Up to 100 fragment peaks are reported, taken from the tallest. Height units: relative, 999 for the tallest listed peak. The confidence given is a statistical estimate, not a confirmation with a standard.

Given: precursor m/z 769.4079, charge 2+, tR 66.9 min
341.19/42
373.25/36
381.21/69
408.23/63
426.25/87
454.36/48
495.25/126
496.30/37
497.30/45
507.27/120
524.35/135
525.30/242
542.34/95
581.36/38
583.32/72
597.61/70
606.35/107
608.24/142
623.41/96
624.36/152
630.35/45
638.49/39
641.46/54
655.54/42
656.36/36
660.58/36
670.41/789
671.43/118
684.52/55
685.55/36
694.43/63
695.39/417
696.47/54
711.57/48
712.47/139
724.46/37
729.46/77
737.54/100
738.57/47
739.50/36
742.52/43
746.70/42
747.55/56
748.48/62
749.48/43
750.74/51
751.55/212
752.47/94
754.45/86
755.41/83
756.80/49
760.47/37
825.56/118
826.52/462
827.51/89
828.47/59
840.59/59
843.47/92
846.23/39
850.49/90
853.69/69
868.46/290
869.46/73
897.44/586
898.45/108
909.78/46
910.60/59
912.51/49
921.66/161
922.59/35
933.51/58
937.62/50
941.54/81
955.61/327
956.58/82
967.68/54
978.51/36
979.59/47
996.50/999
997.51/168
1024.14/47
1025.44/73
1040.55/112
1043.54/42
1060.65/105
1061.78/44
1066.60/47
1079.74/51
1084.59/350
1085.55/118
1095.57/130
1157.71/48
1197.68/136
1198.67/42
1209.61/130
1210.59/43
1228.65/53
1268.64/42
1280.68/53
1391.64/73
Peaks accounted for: 381.21: y3 +AYK; 495.25: y4 +N; 608.24: y5 +L; 695.39: y6 +S; 897.44: y8 +MA; 996.50: y9 +V; 1095.57: y10 +V; 1209.61: y11 +N; 1280.68: y12 +A; 542.34: b6; 843.47: b9 +VMA; 1043.54: b11 +SL; 1157.71: b12 +N; 1228.65: b13 +A; 1391.64: b14 +Y; 748.48: y7-H2O; 978.51: y9-H2O; 426.25: b5-NH3; 524.35: b6-H2O; 525.30: b6-NH3; 623.41: b7-H2O; 624.36: b7-NH3; 754.45: b8-H2O; 912.51: b10-H2O; 1025.44: b11-H2O; 496.30: y4 isotope; 696.47: y6 isotope; 898.45: y8 isotope; 997.51: y9 isotope
What it could be:
1. GTVANVVMASLNAYK: confident
Elemental formula: C67H112N18O21S
Theoretical neutral mass: 1536.7970 Da
Mass error: +2.8 ppm
Bond coverage: 11 of 14
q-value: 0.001
Measured neutral mass: 1536.801 Da

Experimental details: Proteolysis was carried out with trypsin. Fragmentation: CID; instrument: LTQ Orbitrap Velos. MS2 resolution: low (0.5 m/z tolerance).